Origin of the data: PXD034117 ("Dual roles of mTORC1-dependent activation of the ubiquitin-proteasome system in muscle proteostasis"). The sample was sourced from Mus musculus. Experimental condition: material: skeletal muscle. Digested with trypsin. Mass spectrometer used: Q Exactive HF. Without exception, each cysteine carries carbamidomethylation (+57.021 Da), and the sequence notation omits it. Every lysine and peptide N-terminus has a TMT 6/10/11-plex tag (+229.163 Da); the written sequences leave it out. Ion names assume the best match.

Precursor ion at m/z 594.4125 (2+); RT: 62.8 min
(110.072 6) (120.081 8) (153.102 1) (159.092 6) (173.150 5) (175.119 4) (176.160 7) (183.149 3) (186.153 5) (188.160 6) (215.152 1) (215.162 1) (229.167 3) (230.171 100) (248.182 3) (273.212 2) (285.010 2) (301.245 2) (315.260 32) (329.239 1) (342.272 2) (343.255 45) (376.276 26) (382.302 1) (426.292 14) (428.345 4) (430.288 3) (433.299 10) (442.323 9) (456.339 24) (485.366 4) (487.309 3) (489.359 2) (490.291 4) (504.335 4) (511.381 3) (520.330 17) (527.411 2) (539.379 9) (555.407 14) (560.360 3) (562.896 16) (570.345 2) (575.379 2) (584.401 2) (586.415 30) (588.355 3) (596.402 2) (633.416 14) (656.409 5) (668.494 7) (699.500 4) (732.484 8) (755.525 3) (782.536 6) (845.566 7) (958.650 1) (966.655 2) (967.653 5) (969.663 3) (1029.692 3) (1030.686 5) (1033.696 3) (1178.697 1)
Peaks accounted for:
230.171: intact tag
315.260: a1+
343.255: b1+
376.276: y1+
428.345: a2+
433.299: y2+
456.339: b2+
520.330: y3+
527.411: a3+
555.407: b3+
633.416: y4+
668.494: b4+
732.484: y5+
755.525: b5+
845.566: y6+
Interpretation: LLVLSGK (0.50); ILVLSGK (0.50)
Observed mass: 1186.810 Da